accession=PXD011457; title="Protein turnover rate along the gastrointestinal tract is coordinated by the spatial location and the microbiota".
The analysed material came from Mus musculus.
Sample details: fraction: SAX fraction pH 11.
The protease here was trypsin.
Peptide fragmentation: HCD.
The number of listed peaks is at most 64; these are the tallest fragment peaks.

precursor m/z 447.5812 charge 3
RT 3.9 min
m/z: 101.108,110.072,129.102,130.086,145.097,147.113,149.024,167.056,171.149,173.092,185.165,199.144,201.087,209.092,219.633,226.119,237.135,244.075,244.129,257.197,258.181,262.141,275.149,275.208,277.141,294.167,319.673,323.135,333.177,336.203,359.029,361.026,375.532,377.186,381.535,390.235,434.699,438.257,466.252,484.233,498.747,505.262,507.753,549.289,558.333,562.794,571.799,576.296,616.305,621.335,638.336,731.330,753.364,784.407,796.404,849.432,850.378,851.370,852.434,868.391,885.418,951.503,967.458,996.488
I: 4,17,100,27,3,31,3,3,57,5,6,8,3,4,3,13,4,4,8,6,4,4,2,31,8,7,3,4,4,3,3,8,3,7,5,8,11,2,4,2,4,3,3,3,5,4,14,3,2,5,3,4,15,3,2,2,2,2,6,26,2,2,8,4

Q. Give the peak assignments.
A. 147.11 = y1 +K | 275.21 = y2 +K | 390.24 = y3 +D | 505.26 = y4 +D | 576.30 = y5 +A | 849.43 = y8 +TAT | 571.80 = y10²⁺ +HR | 381.54 = y10³⁺ | 621.34 = y11²⁺ +V | 199.14 = b2 +VV | 336.20 = b3 +H | 951.50 = b9 | 129.10 = y1-H2O | 130.09 = y1-NH3 | 257.20 = y2-H2O | 258.18 = y2-NH3 | 244.13 = y4-H2O²⁺ | 562.79 = y10-H2O²⁺ | 171.15 = a2 | 145.10 = TA-CO internal | 173.09 = TA internal | 237.14 = VH internal | 294.17 = HR internal | 466.25 = HRTA internal | 101.11 = Imm-K | 110.07 = Imm-H

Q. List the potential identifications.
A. VVHRTATADDKK
Confidence: very strong
Other contenders: none close